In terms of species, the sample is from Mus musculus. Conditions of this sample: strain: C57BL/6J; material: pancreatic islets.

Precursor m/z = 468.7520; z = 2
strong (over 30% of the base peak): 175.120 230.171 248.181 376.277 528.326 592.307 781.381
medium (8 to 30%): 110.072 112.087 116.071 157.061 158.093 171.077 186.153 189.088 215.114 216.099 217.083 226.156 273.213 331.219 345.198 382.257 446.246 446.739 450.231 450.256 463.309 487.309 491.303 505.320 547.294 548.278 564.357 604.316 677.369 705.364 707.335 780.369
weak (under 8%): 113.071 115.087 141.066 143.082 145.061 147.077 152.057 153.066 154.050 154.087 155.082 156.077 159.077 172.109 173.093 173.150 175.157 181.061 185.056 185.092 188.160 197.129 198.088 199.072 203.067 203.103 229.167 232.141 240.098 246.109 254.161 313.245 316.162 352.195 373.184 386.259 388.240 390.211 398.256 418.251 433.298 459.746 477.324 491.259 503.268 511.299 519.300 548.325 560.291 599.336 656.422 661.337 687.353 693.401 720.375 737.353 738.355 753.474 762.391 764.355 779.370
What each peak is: 175.12 -> y1 +R; 232.14 -> y2 +G; 390.21 -> y4 +GT; 491.26 -> y5 +T; 592.31 -> y6 +T; 345.20 -> b1 +[+229.1629]-N[+0.9840]; 446.25 -> b2 +T; 547.29 -> b3 +T; 604.32 -> b4 +G; 705.36 -> b5 +T; 762.39 -> b6 +G; 158.09 -> y1-NH3; 215.11 -> y2-NH3; 316.16 -> y3-NH3; 373.18 -> y4-NH3; 687.35 -> b5-H2O; 418.25 -> a2; 519.30 -> a3; 677.37 -> a5; 459.75 -> p-H2O++; 198.09 -> GTG-H2O internal; 216.10 -> GTG internal; 112.09 -> imm(R-NH3); 230.17 -> cleaved tag
Candidate: [+229.1629]-N[+0.9840]TTGTGR
Chance of being right: 99%
Alternative assignments: n/a
Chemical formula: C34[13C]4H66N11[15N]O15
Monoisotopic mass: 935.4875 Da
Precursor error: +2.1 ppm
Intensity explained: 36%
Cleavages seen: 6 of 6
Protein: Large ribosomal subunit protein eL37 (Rpl37, Q9D823)
Position in protein: 57-63
Taxon: Mus musculus
Precursor neutral mass: 935.489 Da
Order not fixed by the main ion series: none